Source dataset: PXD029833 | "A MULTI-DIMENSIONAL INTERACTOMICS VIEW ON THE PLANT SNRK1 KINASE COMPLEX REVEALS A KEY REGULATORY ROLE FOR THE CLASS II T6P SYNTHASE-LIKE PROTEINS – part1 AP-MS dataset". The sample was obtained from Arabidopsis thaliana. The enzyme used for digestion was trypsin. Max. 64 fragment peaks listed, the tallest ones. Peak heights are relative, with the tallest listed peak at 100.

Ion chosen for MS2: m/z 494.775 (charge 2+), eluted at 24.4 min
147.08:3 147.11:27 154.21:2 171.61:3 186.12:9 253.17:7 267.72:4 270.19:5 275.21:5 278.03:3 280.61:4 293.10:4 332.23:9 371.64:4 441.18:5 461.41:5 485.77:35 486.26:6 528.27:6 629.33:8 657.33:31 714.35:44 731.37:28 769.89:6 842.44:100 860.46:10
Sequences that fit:
1. LREEEGKK	firm
Modified residues: none
Molecular formula: C41H73N13O15
Calculated monoisotopic mass: 987.5349 Da
Matched intensity: 78%
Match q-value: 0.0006
Precursor neutral mass: 987.535 Da
Identified fragments: 147.11 y1, 275.21 y2, 332.23 y3, 270.19 b2, 528.27 b4, 657.33 b5, 714.35 b6, 842.44 b7, 253.17 b2-NH3, 629.33 a5, 485.77 precursor-H2O(2+), 486.26 precursor-NH3(2+), 186.12 int GK